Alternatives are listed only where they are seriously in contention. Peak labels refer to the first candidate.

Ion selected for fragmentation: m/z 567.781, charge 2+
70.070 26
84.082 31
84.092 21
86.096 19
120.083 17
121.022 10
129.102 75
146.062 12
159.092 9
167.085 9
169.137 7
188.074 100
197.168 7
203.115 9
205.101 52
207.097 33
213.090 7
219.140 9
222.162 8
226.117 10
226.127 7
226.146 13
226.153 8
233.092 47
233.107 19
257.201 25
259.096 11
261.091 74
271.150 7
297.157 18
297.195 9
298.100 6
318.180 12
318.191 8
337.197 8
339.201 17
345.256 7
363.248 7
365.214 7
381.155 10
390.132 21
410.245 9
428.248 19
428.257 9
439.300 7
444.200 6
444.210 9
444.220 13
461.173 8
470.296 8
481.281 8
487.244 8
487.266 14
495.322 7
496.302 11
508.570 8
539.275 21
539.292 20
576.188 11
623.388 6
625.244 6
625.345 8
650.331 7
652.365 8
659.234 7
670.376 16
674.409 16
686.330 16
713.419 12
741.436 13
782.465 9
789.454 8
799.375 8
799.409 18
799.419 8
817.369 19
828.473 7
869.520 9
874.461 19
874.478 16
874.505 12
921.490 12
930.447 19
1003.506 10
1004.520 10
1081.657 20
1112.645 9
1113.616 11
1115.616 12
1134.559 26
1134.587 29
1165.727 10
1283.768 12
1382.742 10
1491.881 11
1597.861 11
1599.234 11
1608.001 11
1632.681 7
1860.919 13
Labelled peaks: 86.096 (L/I immonium); 159.092 (W immonium); 205.101 (y1); 233.092 (a2); 261.091 (b2); 318.180 (y2); 390.132 (b3); 428.248 (internal-ADKL); 444.210 (internal-EADK); 461.173 (b4); 470.296 (internal-DKLL); 576.188 (b5); 799.375 (b7-H2O); 817.369 (b7); 874.461 (y7); 930.447 (b8); 1003.506 (y8)
Sequence: MEEADKLLW (confident)
Mods: none
Chemical formula: C51H79N11O16S
Monoisotopic mass: 1133.5427 Da
Intensity explained: 24%
Bond coverage: 7 of 8
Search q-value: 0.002
Protein match: KICSTOR complex protein ITFG2 (ITFG2, Q969R8)
Residues: 291-299
Protein's organism: Homo sapiens
Residues whose order the peaks leave open: K6-L7

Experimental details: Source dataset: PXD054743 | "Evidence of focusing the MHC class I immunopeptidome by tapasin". Taxonomy: Homo sapiens. Experimental condition: strain: LCL 721.220; material: B-lymphoblast cell line; genotype: HLA-B*44:02 with tapasin; extract: MHC class I immunoaffinity purified peptides, acid eluted; fraction: 5. Undigested sample; no protease applied. Spectra were acquired on TripleTOF 5600.